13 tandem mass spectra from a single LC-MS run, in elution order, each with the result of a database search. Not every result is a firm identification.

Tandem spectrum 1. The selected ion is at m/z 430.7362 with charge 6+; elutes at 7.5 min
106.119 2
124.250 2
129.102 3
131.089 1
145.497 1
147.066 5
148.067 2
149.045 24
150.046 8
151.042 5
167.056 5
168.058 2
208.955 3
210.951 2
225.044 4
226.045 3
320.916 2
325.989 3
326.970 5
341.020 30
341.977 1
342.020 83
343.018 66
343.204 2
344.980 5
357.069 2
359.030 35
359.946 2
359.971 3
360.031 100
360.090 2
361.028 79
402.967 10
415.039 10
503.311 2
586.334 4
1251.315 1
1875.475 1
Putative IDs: not identified

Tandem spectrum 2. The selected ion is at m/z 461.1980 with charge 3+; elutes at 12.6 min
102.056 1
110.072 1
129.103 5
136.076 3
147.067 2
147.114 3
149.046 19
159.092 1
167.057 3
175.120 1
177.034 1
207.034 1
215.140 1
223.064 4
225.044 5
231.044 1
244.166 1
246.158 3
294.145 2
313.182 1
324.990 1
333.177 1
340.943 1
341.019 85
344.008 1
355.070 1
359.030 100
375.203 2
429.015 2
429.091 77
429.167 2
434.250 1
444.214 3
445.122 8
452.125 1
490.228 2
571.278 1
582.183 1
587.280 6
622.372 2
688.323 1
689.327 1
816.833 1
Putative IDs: no reliable match

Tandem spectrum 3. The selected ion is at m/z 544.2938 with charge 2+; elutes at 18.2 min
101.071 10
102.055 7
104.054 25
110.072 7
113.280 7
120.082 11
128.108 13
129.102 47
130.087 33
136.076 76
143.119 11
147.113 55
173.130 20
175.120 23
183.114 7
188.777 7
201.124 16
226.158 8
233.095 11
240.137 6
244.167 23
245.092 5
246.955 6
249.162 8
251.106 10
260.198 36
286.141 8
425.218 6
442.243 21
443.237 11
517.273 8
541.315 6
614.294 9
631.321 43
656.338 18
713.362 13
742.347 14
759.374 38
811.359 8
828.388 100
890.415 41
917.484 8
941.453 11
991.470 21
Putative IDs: unknown

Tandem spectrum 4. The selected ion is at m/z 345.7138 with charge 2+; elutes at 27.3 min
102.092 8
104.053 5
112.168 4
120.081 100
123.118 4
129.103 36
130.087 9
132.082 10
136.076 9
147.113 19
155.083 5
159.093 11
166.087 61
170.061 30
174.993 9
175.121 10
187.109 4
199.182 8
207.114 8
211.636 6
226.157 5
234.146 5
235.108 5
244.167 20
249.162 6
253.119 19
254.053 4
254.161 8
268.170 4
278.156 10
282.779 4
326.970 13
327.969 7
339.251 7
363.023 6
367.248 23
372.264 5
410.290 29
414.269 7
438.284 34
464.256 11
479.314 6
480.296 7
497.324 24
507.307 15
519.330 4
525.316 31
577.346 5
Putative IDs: unknown

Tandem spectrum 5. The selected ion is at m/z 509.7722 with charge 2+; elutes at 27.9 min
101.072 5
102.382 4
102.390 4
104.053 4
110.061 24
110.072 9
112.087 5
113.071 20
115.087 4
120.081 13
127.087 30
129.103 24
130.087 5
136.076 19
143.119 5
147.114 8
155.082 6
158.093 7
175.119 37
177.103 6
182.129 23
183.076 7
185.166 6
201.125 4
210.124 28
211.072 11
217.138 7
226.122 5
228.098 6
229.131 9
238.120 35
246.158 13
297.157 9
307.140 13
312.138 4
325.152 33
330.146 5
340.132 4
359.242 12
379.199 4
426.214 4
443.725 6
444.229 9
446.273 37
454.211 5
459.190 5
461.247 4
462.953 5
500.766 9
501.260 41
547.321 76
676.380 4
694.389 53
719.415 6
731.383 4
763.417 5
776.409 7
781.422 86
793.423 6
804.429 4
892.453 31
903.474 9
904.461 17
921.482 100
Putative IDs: not identified

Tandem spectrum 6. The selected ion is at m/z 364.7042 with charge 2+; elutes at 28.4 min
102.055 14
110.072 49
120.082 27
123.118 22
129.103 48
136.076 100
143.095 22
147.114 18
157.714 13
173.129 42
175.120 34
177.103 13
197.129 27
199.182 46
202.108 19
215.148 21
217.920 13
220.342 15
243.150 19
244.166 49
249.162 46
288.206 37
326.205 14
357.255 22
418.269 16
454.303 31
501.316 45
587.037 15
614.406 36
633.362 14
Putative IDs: no confident match

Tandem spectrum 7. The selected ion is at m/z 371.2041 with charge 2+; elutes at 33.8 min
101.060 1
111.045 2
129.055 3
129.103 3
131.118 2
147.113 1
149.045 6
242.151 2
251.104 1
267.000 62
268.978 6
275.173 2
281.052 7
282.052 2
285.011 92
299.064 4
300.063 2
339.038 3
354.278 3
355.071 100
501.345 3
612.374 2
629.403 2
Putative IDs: not identified

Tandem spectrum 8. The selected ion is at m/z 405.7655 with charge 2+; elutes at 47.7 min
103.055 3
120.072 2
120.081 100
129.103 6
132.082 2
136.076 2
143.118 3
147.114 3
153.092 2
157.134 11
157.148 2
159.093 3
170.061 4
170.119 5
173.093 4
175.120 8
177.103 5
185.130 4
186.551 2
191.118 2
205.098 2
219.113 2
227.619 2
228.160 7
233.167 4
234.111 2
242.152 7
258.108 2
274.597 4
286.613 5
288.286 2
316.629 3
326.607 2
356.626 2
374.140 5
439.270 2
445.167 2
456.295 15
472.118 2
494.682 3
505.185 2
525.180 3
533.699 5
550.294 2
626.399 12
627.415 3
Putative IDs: no peptide assigned

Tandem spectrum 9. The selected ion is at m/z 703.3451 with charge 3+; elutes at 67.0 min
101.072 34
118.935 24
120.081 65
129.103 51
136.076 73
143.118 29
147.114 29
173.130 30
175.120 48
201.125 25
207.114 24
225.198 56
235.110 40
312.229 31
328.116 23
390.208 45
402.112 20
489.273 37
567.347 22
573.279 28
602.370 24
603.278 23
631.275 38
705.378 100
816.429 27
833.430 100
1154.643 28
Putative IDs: no peptide assigned

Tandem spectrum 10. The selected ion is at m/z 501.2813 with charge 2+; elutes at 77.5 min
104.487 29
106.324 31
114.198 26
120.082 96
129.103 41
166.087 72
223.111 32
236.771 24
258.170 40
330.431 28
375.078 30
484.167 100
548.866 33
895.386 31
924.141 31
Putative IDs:
1) KLYNFLGF	0.60
Annotated peaks:
y1 166.087
y2 223.111
immonium F 120.082

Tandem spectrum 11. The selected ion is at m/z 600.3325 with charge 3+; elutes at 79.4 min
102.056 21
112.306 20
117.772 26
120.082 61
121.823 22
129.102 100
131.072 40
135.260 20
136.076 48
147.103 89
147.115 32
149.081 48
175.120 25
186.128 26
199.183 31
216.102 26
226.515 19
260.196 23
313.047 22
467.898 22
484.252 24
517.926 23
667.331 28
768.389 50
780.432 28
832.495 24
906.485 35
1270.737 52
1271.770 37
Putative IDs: unassigned

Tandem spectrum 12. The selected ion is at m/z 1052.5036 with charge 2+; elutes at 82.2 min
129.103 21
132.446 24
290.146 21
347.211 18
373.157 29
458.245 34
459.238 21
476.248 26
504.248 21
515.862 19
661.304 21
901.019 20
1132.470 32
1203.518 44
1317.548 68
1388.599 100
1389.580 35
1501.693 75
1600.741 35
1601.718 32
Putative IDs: unassigned

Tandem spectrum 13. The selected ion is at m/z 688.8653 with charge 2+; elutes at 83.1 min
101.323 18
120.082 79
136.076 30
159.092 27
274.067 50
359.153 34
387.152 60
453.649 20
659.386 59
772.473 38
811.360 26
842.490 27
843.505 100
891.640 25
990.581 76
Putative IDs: none found

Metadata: The analysed material came from Saccharomyces cerevisiae. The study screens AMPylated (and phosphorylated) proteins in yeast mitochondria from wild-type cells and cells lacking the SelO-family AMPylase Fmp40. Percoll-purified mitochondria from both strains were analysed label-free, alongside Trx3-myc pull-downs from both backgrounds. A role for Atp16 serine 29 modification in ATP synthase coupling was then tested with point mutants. The protease here was trypsin. Fragmentation was carried out by HCD.